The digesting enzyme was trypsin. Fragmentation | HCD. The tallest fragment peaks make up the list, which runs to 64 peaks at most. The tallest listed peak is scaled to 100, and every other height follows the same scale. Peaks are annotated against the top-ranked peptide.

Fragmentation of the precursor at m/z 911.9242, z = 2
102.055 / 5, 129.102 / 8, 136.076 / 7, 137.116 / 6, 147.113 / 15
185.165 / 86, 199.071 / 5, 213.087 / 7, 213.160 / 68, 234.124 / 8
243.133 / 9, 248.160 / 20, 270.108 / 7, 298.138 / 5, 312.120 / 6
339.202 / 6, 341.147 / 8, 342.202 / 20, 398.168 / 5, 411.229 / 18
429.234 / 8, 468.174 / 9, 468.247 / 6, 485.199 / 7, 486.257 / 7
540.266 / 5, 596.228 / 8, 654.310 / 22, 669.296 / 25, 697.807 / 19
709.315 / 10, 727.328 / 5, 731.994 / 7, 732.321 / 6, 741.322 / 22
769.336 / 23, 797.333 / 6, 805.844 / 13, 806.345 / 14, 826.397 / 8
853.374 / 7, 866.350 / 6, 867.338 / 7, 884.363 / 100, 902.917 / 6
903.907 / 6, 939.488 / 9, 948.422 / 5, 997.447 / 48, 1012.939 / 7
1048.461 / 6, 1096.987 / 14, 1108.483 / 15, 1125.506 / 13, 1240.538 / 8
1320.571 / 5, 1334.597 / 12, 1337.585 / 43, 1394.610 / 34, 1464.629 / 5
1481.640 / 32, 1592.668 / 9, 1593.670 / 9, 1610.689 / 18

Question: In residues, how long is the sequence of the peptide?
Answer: It has 16 residues.

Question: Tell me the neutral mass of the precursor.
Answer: Evaluating 2 × (m/z − 1.00728) gives 1821.834 Da.

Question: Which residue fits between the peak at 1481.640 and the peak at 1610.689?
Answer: Delta = 129.049; match: glutamate (E) (residue mass 129.043).

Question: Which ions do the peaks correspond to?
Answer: 147.113 [y1 +K], 248.160 [y2 +T], 411.229 [y3 +Y], 540.266 [y4 +E], 654.310 [y5 +N], 769.336 [y6 +D], 884.363 [y7 +N(+0.98)], 997.447 [y8 +L], 1125.506 [y9 +Q], 1240.538 [y10 +D], 1337.585 [y11 +P], 669.296 [y11++], 1394.610 [y12 +G], 697.807 [y12++], 1481.640 [y13 +S], 741.322 [y13++], 1610.689 [y14 +E], 805.844 [y14++], 213.160 [b2 +VI], 342.202 [b3 +E], 429.234 [b4 +S], 486.257 [b5 +G], 826.397 [b8 +PDQ], 129.102 [y1-H2O], 866.350 [y7-H2O], 867.338 [y7-NH3], 1108.483 [y9-NH3], 1320.571 [y11-NH3], 732.321 [y13-H2O++], 1592.668 [y14-H2O], 797.333 [y14-NH3++], 853.374 [y15-H2O++], 468.247 [b5-H2O], 185.165 [a2], 902.917 [precursor-H2O++], 213.087 [int(PD)], 243.133 [int(IE)], 270.108 [int(GPD)], 341.147 [int(PDQ)], 398.168 [int(GPDQ)], 102.055 [imm. E], 136.076 [imm. Y], 806.345 [y14++ isotope], 1593.670 [y14-H2O isotope]

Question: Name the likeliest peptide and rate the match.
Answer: VIESGPDQLN(+0.98)DNEYTK (almost certain)

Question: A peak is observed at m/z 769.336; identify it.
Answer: What appears at m/z 769.336 is y6, namely the last 6 residues (DNEYTK), charge 1+.

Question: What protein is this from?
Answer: [Pyruvate dehydrogenase [acetyl-transferring]]-phosphatase 1, mitochondrial (PDP1, Q9P0J1), residues 368 to 383.

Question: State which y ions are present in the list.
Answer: y1, y2, y3, y4, y5, y6, y7, y8, y9, y10, y11, y12, y13 and y14.

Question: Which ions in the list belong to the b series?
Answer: b2, b3, b4, b5 and b8.